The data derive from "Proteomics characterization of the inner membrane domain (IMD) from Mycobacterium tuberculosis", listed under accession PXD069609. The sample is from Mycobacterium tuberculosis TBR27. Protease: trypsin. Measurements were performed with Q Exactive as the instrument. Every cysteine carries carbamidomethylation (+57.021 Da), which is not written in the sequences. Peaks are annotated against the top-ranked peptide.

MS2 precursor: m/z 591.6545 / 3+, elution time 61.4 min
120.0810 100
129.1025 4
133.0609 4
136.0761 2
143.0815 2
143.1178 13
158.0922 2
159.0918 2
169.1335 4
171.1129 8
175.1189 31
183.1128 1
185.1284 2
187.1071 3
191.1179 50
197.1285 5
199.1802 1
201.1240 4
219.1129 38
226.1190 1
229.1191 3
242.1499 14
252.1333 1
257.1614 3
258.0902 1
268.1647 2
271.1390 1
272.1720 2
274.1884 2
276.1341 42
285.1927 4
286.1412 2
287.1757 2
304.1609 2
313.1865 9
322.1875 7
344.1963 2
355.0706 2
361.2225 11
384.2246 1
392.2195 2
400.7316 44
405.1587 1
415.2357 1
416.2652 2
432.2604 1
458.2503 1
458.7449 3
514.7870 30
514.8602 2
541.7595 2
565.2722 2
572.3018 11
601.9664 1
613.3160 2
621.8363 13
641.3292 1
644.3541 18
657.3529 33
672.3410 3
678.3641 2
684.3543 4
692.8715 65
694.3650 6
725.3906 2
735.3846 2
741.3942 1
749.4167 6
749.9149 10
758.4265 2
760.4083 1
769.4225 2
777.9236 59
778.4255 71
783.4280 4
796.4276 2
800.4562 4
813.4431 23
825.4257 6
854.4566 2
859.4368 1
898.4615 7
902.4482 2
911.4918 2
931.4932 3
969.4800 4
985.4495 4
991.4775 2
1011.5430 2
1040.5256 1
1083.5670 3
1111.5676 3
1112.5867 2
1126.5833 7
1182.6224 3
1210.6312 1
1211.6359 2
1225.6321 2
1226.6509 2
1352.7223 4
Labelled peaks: y1 = 175.1189, y2 = 274.1884, y4 = 416.2652, y6 = 644.3541, y7 = 800.4562, y7++ = 400.7316, y9++ = 514.7870, y10++ = 572.3018, y11++ = 621.8363, y12++ = 657.3529, y13++ = 692.8715, y14++ = 749.4167, y15++ = 777.9236, y16++ = 813.4431, b2 = 219.1129, b3 = 276.1341, b12 = 1226.6509, y1-NH3 = 158.0922, y2-NH3 = 257.1614, y7-NH3 = 783.4280, y7-NH3++ = 392.2195, y8-NH3 = 898.4615, y9-NH3 = 1011.5430, y11-NH3 = 1225.6321, y11-NH3++ = 613.3160, y13-NH3++ = 684.3543, a2 = 191.1179, int(AA) = 143.0815, int(GL-CO) = 143.1178, int(GL) = 171.1129, int(LA) = 185.1284, int(DL-CO) = 201.1240, int(DL) = 229.1191, int(AGL) = 242.1499, int(AVD) = 286.1412, int(AGLA) = 313.1865, Imm-F = 120.0810, y14++ M+1 = 749.9149, y15++ M+1 = 778.4255
Ranking:
- FAGLAAVDLDRPMAAVR (0.99)
Formula: C78H129N23O22S | Calculated mass: 1771.9403 Da | Precursor mass error: +0.8 ppm | Explained intensity: 83% | Cleavages seen: 14 of 16 | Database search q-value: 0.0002 | Protein: Amidohydrolase (A4S10_03675, A0A045I2A1) | Taxon: Mycobacterium tuberculosis | Order taken from the database: L9-D10